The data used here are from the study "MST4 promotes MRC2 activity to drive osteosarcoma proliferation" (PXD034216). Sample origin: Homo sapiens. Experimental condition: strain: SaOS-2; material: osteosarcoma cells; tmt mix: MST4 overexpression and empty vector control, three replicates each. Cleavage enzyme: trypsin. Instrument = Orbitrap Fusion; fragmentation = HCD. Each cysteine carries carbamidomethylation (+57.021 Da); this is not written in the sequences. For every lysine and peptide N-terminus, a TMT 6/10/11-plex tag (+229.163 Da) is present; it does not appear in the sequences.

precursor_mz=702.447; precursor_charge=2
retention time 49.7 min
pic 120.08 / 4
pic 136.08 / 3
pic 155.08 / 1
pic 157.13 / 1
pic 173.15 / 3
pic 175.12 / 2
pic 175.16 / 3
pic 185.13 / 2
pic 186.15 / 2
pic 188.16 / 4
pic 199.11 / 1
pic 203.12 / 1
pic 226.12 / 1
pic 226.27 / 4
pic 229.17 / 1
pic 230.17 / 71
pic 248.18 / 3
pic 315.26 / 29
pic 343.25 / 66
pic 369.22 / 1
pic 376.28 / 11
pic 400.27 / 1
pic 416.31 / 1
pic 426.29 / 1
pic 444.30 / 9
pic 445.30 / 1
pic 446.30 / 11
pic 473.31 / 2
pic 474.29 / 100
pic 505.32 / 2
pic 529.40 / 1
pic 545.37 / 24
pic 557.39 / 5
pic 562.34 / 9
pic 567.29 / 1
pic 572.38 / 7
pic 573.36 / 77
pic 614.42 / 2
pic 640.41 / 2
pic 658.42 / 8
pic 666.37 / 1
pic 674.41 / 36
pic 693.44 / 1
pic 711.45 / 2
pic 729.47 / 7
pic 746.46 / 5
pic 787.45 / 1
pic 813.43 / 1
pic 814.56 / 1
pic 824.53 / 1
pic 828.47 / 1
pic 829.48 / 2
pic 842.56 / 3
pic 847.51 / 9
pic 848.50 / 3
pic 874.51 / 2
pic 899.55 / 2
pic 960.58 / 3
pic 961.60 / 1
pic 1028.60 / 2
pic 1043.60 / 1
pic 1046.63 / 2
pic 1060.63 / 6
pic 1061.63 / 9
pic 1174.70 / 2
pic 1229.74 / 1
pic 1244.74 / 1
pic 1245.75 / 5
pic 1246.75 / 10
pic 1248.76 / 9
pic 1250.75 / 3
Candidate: LTITALGEK
Assignment confidence: firm, 99%
Other contenders: none
Modified residues: only the fixed ones
Calculated monoisotopic mass: 1402.8801 Da
Bonds covered: 8 of 8
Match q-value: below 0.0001
Residues the ladder does not order: none
Labelled peaks:
  230.17 cleaved tag
  315.26 a1
  343.25 b1
  376.28 y1
  416.31 a2
  426.29 b2-H2O
  444.30 b2
  505.32 y2
  529.40 a3
  557.39 b3
  562.34 y3
  658.42 b4
  693.44 prec-H2O²⁺
  711.45 b5-H2O
  729.47 b5
  746.46 y5
  814.56 a6
  824.53 b6-H2O
  829.48 y6-H2O
  842.56 b6
  847.51 y6
  960.58 y7
  1028.60 b8
  1061.63 y8